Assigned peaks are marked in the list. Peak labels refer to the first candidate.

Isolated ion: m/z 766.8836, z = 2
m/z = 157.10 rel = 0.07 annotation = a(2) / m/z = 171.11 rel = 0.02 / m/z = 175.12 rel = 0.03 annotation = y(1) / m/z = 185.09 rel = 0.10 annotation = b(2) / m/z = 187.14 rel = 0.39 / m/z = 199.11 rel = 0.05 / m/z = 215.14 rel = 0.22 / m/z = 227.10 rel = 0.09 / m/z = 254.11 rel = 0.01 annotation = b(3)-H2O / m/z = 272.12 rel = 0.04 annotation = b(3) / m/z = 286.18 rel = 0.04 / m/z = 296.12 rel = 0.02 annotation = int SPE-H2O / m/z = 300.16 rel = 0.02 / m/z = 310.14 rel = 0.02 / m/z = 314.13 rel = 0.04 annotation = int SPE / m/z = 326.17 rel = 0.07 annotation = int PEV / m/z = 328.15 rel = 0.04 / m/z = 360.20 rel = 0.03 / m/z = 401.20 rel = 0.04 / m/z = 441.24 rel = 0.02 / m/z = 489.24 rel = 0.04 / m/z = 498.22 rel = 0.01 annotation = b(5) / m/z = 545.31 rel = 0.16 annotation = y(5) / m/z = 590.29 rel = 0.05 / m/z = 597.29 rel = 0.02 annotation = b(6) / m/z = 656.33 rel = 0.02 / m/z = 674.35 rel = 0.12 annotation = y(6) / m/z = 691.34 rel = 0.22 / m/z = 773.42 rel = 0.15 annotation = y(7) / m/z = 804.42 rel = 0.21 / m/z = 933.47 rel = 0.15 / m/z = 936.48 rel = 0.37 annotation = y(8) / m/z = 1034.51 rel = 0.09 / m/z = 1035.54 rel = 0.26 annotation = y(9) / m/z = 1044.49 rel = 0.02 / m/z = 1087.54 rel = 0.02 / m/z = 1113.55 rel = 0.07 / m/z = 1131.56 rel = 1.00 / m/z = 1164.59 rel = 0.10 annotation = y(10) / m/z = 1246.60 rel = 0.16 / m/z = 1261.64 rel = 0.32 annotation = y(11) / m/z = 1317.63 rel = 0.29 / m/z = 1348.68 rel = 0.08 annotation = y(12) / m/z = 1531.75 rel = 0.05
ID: SPSPEVYVEPSVSR (prob. 99%)
Modified residues: none | Calculated monoisotopic mass: 1531.7518 Da | Precursor mass error: +0.5 ppm | Bonds covered: 9 of 13 | Source protein: LIM domain and actin-binding protein 1 isoform X1 (LOC113496135, A0A7E5VRU4) | Residues: 518-531 | Protein's organism: Trichoplusia ni | Precursor neutral mass: 1531.753 Da

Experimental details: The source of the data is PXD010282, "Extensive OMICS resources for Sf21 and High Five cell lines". Species in the dataset: Spodoptera frugiperda and Trichoplusia ni. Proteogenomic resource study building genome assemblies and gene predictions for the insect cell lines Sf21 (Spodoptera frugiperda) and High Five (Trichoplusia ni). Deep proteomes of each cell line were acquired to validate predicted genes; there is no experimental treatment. Sample details: strain: High Five; material: cells; extract: tryptic peptides, high pH reversed-phase prefractionated; method: MaxQuant Andromeda peak list, HCD FTMS. The digestion used trypsin. Charge deconvolution was applied to those fragments whose charge was readable.